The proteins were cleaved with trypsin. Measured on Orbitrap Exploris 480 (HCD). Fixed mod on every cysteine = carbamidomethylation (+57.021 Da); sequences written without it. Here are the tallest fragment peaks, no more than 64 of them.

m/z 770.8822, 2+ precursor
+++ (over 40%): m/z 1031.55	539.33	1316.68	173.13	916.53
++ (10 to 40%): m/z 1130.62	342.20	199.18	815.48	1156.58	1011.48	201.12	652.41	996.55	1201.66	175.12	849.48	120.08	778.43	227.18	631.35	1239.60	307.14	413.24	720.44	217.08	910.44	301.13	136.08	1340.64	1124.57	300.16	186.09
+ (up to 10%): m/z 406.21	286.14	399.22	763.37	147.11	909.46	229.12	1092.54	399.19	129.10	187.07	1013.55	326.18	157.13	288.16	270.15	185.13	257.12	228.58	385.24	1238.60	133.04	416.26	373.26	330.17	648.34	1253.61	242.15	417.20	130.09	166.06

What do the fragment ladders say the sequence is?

With a charge of 2+, the precursor at m/z 770.8822 amounts to 1539.750 Da as a neutral molecule.

y series from the C-terminal end, starting value H2O + H+ (19.018):
y1 147.11: +128.09 = K
y2 307.14: +160.03 = C(+57.02)
y3 406.21: +99.07 = V
y5 648.34: +242.13 = maybe E + L/I, or K + N; order not shown
y6 763.37: +115.03 = D
y7 910.44: +147.07 = F
y8 1011.48: +101.04 = T
y9 1124.57: +113.09 = L/I
y10 1253.61: +129.04 = E
y11 1340.64: +87.03 = S
Last y -> MH+ (whole peptide): 200.12 = maybe L/I + S, or T + V; order not shown

Start at 1.007 (a proton) and follow the b series from the N-terminus:
b2 201.12: +200.11 = maybe L/I + S, or T + V; order not shown
b3 288.16: +87.04 = S
b4 417.20: +129.04 = E

Combined: [200.11 Da]SELTFD[242.13 Da]VCK. These steps give only the mass of each gap. Leu and Ile weigh the same, so both are written L.

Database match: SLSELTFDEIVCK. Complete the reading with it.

SL accounts for the 200.11 gap (calc. 200.116).
EI accounts for the 242.13 gap (calc. 242.127).
The whole peptide comes to 1539.749 Da, against 1539.750 measured.

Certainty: confident
Annotated peaks: 173.13 is a2; 342.20 is internal EIV; 1011.48 is y8; 201.12 is b2; 120.08 is immonium F; 307.14 is y2; 910.44 is y7; 1340.64 is y11; 1124.57 is y9; 406.21 is y3; 763.37 is y6; 147.11 is y1; 399.19 is b4-H2O; 129.10 is y1-H2O; 288.16 is b3; 270.15 is b3-H2O; 133.04 is immonium C(cam); 330.17 is internal LSE; 648.34 is y5; 1253.61 is y10; 417.20 is b4; 130.09 is y1-NH3
Further peaks fit a co-eluting peptide: EAGQCFESFLVVR (2+), giving 175.12 is y1; 373.26 is y3; 720.44 is y6; 849.48 is y7; 996.55 is y8; 1156.58 is y9